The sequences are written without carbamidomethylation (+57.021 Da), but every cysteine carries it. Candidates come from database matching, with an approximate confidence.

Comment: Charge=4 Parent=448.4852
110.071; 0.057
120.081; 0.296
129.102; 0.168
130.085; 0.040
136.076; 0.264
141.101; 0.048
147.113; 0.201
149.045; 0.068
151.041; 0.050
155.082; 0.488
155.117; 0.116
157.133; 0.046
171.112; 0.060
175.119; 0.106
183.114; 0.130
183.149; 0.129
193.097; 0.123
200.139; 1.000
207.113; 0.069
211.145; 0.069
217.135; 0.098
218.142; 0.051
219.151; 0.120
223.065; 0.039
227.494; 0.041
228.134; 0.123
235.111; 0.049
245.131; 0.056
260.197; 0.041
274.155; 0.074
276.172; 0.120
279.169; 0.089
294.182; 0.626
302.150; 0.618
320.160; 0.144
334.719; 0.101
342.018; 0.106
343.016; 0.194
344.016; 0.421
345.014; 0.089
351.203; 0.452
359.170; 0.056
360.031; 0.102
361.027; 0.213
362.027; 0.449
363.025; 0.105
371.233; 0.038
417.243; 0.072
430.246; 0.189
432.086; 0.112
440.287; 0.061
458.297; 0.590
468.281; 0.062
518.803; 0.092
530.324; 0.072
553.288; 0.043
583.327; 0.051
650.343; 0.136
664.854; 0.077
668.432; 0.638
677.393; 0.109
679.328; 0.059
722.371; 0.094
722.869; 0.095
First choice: YALDYETLIRPHSGR (0.90)
Precursor error: +0.3 ppm
Species: Bos taurus
Observed mass: 1789.912 Da
Peak annotations: 302.150: y3-NH3, 136.076: imm Y, 175.119: y1, 722.869: y12^2 iso1, 722.371: y12^2, 518.803: y9^2, 664.854: y11^2, 207.113: a2, 468.281: y8^2, 110.071: imm H, 583.327: y10^2, 235.111: b2, 553.288: y5

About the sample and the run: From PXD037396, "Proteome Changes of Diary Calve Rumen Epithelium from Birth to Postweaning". Source species: Bos taurus. Recorded for this sample: strain: Holstein; material: rumen epithelium. Digestion: trypsin. Fragment spectra were generated by HCD and measured on Q Exactive HF.